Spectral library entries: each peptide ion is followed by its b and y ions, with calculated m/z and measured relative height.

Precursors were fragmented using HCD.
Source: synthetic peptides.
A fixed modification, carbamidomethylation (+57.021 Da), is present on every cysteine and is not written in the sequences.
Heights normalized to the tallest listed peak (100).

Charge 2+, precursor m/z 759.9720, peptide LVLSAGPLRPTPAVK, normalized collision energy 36
(147.113,27) [y1]
(213.160,100) [b2]
(246.181,16) [y2]
(317.218,2) [y3]
(326.244,10) [b3]
(413.276,5) [b4]
(414.271,20) [y4]
(489.808,2) [y9²⁺]
(515.319,1) [y5]
(518.319,5) [y10²⁺]
(541.334,1) [b6]
(553.838,5) [y11²⁺]
(597.354,11) [y12²⁺]
(612.372,9) [y6]
(653.896,20) [y13²⁺]
(703.430,5) [y14²⁺]
(768.473,5) [y7]
(881.557,1) [y8]
(978.609,28) [y9]
(1035.631,50) [y10]
(1105.673,6) [b11]
(1106.668,33) [y11]
(1193.700,63) [y12]
(1273.763,9) [b13]
(1306.784,43) [y13]
(1372.831,4) [b14]
(1405.853,2) [y14]

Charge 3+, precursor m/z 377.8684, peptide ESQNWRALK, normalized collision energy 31
(147.113,100) [y1]
(217.082,2) [b2]
(244.171,23) [y4²⁺]
(260.197,18) [y2]
(331.234,20) [y3]
(337.211,58) [y5²⁺]
(394.232,58) [y6²⁺]
(458.262,7) [y7²⁺]
(487.335,30) [y4]
(501.778,9) [y8²⁺]
(673.414,26) [y5]
(787.457,23) [y6]

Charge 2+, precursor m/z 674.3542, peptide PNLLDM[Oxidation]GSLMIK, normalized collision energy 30
(147.113,31) [y1]
(212.103,100) [b2]
(260.197,21) [y2]
(325.187,74) [b3]
(391.237,14) [y3]
(438.271,13) [b4]
(504.321,3) [y4]
(553.298,16) [b5]
(648.375,15) [y6]
(795.410,26) [y7]
(910.437,56) [y8]
(957.471,11) [b9]
(1023.521,37) [y9]
(1088.511,4) [b10]
(1136.605,26) [y10]
(1250.648,14) [y11]

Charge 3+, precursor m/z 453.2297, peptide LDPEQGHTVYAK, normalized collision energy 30
(147.113,30) [y1]
(218.150,17) [y2]
(229.118,39) [b2]
(359.698,4) [y6²⁺]
(381.213,18) [y3]
(480.282,6) [y4]
(516.759,10) [y9²⁺]
(565.285,100) [y10²⁺]
(581.329,8) [y5]
(622.799,13) [y11²⁺]
(718.388,8) [y6]
(775.410,14) [y7]
(903.468,14) [y8]
(1032.511,8) [y9]

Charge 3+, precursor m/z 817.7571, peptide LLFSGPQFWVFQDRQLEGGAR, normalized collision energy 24
(175.119,3) [y1]
(227.175,75) [b2]
(360.199,6) [y4]
(374.244,14) [b3]
(461.276,7) [b4]
(518.297,4) [b5]
(565.289,4) [y10²⁺]
(638.823,11) [y11²⁺]
(730.384,3) [y7]
(781.397,24) [y13²⁺]
(854.931,15) [y14²⁺]
(918.961,3) [y15²⁺]
(967.487,58) [y16²⁺]
(995.998,62) [y17²⁺]
(1039.514,100) [y18²⁺]
(1113.048,90) [y19²⁺]
(1169.590,6) [y20²⁺]

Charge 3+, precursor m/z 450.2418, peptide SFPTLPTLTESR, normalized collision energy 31
(175.119,54) [y1]
(235.108,29) [b2]
(262.151,56) [y2]
(391.194,32) [y3]
(402.217,32) [y7²⁺]
(492.241,100) [y4]
(605.325,54) [y5]
(706.373,31) [y6]
(803.426,47) [y7]

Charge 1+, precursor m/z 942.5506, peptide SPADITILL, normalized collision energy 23
(185.092,1) [b2]
(245.186,2) [y2]
(256.129,1) [b3]
(358.270,1) [y3]
(371.156,16) [b4]
(459.318,2) [y4]
(484.240,45) [b5]
(572.402,2) [y5]
(585.288,50) [b6]
(687.429,1) [y6]
(698.372,100) [b7]
(758.466,1) [y7]
(811.456,85) [b8]
(855.519,1) [y8]

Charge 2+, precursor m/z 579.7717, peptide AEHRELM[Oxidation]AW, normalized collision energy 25
(201.087,10) [b2]
(205.097,45) [y1]
(276.134,35) [y2]
(338.146,5) [b3]
(368.690,14) [b6²⁺]
(423.170,12) [y3]
(442.208,100) [b7²⁺]
(477.727,98) [b8²⁺]
(479.732,46) [y7²⁺]
(494.247,5) [b4]
(544.253,8) [y8²⁺]
(623.290,8) [b5]
(736.374,24) [b6]
(821.397,14) [y6]
(883.409,42) [b7]
(954.446,37) [b8]
(958.456,14) [y7]

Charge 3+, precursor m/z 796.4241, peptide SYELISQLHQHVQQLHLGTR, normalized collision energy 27
(175.119,2) [y1]
(251.103,27) [b2]
(292.169,2) [y5²⁺]
(333.188,6) [y3]
(380.145,42) [b3]
(446.272,4) [y4]
(476.770,2) [y8²⁺]
(493.229,26) [b4]
(526.304,4) [y9²⁺]
(583.331,7) [y5]
(594.833,4) [y10²⁺]
(606.313,6) [b5]
(658.863,2) [y11²⁺]
(668.836,4) [b11²⁺]
(693.345,1) [b6]
(696.415,3) [y6]
(718.370,4) [b12²⁺]
(727.392,21) [y12²⁺]
(782.399,3) [b13²⁺]
(783.934,14) [y13²⁺]
(824.474,5) [y7]
(846.429,4) [b14²⁺]
(847.964,10) [y14²⁺]
(891.480,100) [y15²⁺]
(902.971,2) [b15²⁺]
(934.488,2) [b8]
(948.022,56) [y16²⁺]
(952.532,11) [y8]
(1004.564,33) [y17²⁺]
(1051.601,4) [y9]
(1069.085,35) [y18²⁺]
(1071.547,2) [b9]
(1188.660,3) [y10]
(1199.605,2) [b10]
(1316.718,3) [y11]
(1336.664,2) [b11]

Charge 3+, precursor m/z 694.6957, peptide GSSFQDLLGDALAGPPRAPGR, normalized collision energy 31
(145.061,2) [b2]
(165.100,2) [y3²⁺]
(175.119,7) [y1]
(232.093,2) [b3]
(375.722,2) [y7²⁺]
(379.161,3) [b4]
(400.230,1) [y4]
(404.233,6) [y8²⁺]
(439.751,4) [y9²⁺]
(496.293,5) [y10²⁺]
(531.812,28) [y11²⁺]
(589.325,9) [y12²⁺]
(617.836,100) [y13²⁺]
(674.378,76) [y14²⁺]
(730.920,38) [y15²⁺]
(788.434,59) [y16²⁺]
(848.415,3) [b8]
(852.463,26) [y17²⁺]
(925.973,5) [b19²⁺]
(969.513,3) [y19²⁺]

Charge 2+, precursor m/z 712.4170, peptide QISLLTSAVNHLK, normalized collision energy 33
(147.113,18) [y1]
(242.150,45) [b2]
(260.197,11) [y2]
(329.182,22) [b3]
(384.722,1) [y7²⁺]
(397.256,41) [y3]
(435.246,3) [y8²⁺]
(442.266,12) [b4]
(491.788,4) [y9²⁺]
(511.299,24) [y4]
(548.330,1) [y10²⁺]
(555.350,4) [b5]
(591.846,5) [y11²⁺]
(639.364,9) [b12²⁺]
(648.388,1) [y12²⁺]
(656.398,1) [b6]
(681.404,19) [y6]
(768.436,49) [y7]
(869.484,100) [y8]
(982.568,50) [y9]
(1095.652,14) [y10]
(1182.684,68) [y11]
(1277.721,1) [b12]
(1295.768,2) [y12]